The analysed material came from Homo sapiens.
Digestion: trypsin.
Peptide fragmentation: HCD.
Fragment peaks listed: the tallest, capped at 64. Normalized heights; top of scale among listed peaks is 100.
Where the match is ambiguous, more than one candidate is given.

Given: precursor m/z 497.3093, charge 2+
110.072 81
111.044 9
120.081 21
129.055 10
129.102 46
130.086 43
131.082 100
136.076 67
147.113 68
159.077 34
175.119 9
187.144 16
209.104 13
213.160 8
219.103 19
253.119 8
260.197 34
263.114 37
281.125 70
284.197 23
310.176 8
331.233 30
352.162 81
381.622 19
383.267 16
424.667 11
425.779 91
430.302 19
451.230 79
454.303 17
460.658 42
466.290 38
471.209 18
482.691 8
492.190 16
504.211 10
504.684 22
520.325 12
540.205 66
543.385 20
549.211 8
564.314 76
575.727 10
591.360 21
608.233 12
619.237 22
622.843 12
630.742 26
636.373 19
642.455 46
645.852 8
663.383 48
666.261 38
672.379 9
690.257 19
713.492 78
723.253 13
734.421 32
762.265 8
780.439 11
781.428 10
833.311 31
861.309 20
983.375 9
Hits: {"[Acetyl]-THAVLVALK": "secure, 99%"}
Mods: acetylation on the N-terminus | Elemental formula: C46H80N12O12 | Theoretical neutral mass: 992.6019 Da | Error: +2.2 ppm | Intensity explained: 54% | From protein: Proteasome subunit alpha type-1 (PSMA1, P25786) | Protein positions: 42-50 | Measured neutral mass: 992.604 Da | Residues the ladder does not order: none
Explained peaks: 147.113 y1; 260.197 y2; 331.233 y3; 430.302 y4; 543.385 y5; 642.455 y6; 713.492 y7; 425.779 y8^2; 281.125 b2; 352.162 b3; 451.230 b4; 564.314 b5; 663.383 b6; 734.421 b7; 129.102 y1-H2O; 130.086 y1-NH3; 263.114 b2-H2O; 209.104 internal HA; 213.160 internal VL; 284.197 internal AVL; 383.267 internal AVLV; 110.072 imm H